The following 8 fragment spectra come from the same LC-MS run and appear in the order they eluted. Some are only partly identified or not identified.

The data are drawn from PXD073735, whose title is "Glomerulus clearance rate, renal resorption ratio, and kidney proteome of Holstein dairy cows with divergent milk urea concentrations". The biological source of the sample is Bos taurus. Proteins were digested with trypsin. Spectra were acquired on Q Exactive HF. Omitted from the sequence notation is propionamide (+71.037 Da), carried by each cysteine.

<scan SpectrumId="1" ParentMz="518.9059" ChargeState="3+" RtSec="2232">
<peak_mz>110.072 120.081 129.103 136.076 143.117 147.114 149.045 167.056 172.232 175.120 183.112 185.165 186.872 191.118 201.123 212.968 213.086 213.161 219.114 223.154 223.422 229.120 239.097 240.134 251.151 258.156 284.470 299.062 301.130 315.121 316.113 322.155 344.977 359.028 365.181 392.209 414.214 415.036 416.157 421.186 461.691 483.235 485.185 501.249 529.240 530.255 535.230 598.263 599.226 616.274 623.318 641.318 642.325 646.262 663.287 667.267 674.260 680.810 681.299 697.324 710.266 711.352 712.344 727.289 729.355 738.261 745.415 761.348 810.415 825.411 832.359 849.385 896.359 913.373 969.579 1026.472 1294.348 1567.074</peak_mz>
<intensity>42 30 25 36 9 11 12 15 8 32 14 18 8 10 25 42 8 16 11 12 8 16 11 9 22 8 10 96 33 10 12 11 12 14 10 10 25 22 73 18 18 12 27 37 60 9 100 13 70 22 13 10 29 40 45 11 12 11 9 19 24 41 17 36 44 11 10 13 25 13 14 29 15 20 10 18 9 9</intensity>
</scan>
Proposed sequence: LDYHISVQNM[Dioxidation]M[Oxidation]R (highly likely)
Fragment assignments:
ion	m/z
imm. H	110.072
imm. Y	136.076
y1	175.120
a2	201.123
b2	229.120
y2-CH4SO	258.156
y2	322.155
b6++	365.181
YHI internal	414.214
DYH internal	416.157
y3-CH4SO	421.186
y3	485.185
a4	501.249
b4	529.240
y4-CH4SO	535.230
y4	599.226
b5	642.325
y5-CH4SO	663.287
y5-NH3	710.266
b6-H2O	711.352
y5	727.289
b6	729.355
b7-H2O	810.415
y7-CH4SO	849.385
y7-NH3	896.359
y7	913.373
y8	1026.472

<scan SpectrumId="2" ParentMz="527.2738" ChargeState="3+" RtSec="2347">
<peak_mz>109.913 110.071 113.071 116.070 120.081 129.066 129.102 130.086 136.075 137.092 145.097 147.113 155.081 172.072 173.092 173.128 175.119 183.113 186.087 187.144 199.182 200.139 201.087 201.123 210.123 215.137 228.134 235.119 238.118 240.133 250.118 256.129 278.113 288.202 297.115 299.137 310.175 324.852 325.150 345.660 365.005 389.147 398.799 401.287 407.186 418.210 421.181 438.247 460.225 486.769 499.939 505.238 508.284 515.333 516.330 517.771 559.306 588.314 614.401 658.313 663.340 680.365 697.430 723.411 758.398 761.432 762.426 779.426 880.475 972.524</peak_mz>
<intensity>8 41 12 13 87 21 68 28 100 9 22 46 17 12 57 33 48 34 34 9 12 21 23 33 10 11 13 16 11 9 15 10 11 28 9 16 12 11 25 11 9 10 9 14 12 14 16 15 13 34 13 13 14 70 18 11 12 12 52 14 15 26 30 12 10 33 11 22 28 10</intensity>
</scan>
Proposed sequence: QVNYQGQM[Oxidation]VNLIR as its M+1 isotope (almost certain)
Fragment assignments:
ion	m/z
imm. Y	136.075
y1	175.119
a2	200.139
b2-H2O	210.123
b2	228.134
y2	288.202
b3-NH3	325.150
y3	401.287
b4	505.238
y4	515.333
y5	614.401
y6	761.432

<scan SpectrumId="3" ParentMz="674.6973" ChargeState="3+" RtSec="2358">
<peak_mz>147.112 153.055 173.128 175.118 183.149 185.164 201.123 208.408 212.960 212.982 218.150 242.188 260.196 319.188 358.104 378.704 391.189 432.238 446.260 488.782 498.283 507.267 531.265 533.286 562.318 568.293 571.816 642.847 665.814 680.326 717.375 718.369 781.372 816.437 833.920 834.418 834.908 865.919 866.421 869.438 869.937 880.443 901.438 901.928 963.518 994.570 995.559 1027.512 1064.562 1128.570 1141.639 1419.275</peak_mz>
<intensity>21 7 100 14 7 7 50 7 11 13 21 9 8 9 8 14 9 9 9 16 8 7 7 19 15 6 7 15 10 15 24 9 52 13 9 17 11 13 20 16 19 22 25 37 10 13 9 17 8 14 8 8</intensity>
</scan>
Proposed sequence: IKNVHSTLTFVTM[Oxidation]SGELK as its M+1 isotope (almost certain)
Fragment assignments:
ion	m/z
y1	147.112
b2	242.188
y2	260.196
y7++	391.189
y4	446.260
b9-H2O++	488.782
y5	533.286
b10-H2O++	562.318
y6	680.326
y7-CH4SO	717.375
y7	781.372
y8	880.443
y9-CH4SO	963.518
b9	994.570
y9	1027.512
y10-CH4SO	1064.562
y10	1128.570
b10	1141.639

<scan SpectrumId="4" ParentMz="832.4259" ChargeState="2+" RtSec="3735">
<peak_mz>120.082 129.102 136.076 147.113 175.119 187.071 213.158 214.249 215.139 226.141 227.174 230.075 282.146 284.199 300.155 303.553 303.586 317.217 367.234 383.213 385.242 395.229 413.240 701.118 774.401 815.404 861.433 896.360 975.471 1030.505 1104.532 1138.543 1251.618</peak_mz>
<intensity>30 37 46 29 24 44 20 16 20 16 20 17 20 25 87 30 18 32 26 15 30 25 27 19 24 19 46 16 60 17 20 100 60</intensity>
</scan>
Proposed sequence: EGLLLYNSEN[Deamidated]NVGLK (about even); EGLLLYNSENN[Deamidated]VGLK (about even)
Fragment assignments, taking the likeliest candidate:
ion	m/z
y1-H2O	129.102
imm. Y	136.076
y1	147.113
b2	187.071
LL internal	227.174
N[Deamidated]N internal	230.075
b3-H2O	282.146
GLL internal	284.199
b3	300.155
y3	317.217
a4	385.242
b4-H2O	395.229
b4	413.240
y7	774.401
y8	861.433
y9	975.471
y10	1138.543
y11	1251.618

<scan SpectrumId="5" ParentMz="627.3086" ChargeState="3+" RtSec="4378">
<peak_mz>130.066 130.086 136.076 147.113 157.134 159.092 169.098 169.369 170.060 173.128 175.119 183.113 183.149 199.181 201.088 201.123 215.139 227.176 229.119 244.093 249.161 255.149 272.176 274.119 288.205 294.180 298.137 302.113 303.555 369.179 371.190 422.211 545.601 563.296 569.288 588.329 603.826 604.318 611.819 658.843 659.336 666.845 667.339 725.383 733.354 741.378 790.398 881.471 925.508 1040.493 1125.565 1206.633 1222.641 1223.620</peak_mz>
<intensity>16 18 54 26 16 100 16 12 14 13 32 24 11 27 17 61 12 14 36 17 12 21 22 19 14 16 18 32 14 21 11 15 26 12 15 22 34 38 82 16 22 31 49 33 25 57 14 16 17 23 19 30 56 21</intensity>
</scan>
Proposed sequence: IDWDQPAEAIHNW[Oxidation]IR (more likely than not)
Fragment assignments:
ion	m/z
imm. W	159.092
PA internal	169.098
y1	175.119
AE internal	201.088
a2	201.123
b2	229.119
DQ internal	244.093
DW-CO internal	274.119
y2	288.205
PAE internal	298.137
DW internal	302.113
PAEA internal	369.179
y5++	371.190
y9++	563.296
y4	604.318
y10++	611.819
y11-H2O++	666.845
y11-NH3++	667.339
y12++	733.354
y5	741.378
y7	925.508
y9	1125.565
y10	1222.641

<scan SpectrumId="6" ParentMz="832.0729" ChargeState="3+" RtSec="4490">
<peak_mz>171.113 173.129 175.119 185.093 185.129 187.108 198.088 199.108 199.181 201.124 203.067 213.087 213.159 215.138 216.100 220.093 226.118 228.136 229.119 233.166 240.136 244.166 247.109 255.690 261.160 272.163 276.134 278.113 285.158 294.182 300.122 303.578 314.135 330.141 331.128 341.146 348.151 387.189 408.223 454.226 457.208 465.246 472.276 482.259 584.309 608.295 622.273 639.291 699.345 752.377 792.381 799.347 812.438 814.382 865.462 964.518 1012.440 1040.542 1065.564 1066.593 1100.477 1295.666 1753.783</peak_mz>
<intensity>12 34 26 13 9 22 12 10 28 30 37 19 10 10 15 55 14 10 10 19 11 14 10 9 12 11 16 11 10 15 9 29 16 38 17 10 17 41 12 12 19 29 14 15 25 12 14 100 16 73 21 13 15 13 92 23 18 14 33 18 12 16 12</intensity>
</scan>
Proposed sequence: TGLDIYEGYGQTETVLICGNFK as its M+2 isotope (almost certain)
Fragment assignments:
ion	m/z
a3	244.166
b3	272.163
GYG internal	278.113
y2	294.182
b4	387.189
y3	408.223
y4	465.246
b5-H2O	482.259
y5-NH3	622.273
y5	639.291
y6	752.377
b7	792.381
y7	865.462
y8	964.518
y9	1065.564
y11	1295.666

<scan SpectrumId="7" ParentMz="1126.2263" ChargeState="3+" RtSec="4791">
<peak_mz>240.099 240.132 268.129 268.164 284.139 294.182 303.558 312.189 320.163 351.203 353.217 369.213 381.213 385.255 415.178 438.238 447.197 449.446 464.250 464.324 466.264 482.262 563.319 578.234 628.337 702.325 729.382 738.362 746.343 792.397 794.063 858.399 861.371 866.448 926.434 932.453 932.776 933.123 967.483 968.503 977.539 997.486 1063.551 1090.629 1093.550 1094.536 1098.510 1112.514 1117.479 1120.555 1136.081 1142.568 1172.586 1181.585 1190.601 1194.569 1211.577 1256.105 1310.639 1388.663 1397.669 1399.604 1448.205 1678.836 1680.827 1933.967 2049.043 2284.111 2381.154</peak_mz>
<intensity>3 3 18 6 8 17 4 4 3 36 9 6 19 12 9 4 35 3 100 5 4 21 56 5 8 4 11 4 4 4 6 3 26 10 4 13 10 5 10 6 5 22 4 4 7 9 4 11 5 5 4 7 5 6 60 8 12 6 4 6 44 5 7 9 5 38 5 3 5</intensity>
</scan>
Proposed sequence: [Formyl]-AGPLTVPW[Oxidation]MPPHDPGTPALSVVDMHTGGEPLR (less likely); [Formyl]-AGPLTVPWM[Oxidation]PPHDPGTPALSVVDMHTGGEPLR (less likely)
Fragment assignments, taking the likeliest candidate:
ion	m/z
GPL internal	268.164
PLT-H2O internal	294.182
PLT internal	312.189
GPLT internal	369.213
y3	385.255
PPHD internal	447.197
y6	628.337
y7	729.382
b8	866.448
y19++	967.483
b9	997.486
y21++	1093.550
b10	1094.536
y10	1112.514
prec-NH3+++	1120.555
b23-H2O++	1181.585
b23++	1190.601
y11-NH3	1194.569
y11	1211.577
b24++	1256.105
y12	1310.639
y13	1397.669
y16	1678.836
y19	1933.967
y20	2049.043

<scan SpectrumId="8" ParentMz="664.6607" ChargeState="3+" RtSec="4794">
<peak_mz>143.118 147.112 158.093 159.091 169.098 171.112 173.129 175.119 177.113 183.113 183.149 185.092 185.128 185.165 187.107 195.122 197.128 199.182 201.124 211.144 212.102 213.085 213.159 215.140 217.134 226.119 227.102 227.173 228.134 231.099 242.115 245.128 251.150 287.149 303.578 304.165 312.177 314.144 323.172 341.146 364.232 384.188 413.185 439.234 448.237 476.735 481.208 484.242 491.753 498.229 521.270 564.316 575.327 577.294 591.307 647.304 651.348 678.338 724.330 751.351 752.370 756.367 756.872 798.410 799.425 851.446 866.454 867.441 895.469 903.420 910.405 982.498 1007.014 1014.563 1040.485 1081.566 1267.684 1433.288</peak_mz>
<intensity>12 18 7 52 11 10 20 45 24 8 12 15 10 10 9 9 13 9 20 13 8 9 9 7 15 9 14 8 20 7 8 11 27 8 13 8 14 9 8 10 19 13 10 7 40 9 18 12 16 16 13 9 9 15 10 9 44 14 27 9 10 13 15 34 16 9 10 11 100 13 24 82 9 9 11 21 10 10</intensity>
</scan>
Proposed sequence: SGPAANPEWVSPFSFLER as its M+1 isotope (almost certain)
Fragment assignments:
ion	m/z
y1-NH3	158.093
imm. W	159.091
PA internal	169.098
y1	175.119
SP internal	185.092
VS internal	187.107
NP internal	212.102
PF-CO internal	217.134
GPA internal	226.119
PE internal	227.102
b3	242.115
PF internal	245.128
y2	304.165
NPE internal	341.146
b5	384.188
PEW internal	413.185
y7-H2O++	439.234
y7++	448.237
b6-NH3	481.208
y8++	491.753
b6	498.229
y4	564.316
y5	651.348
b8	724.330
y6	798.410
y7	895.469
b9	910.405
y8	982.498
y9	1081.566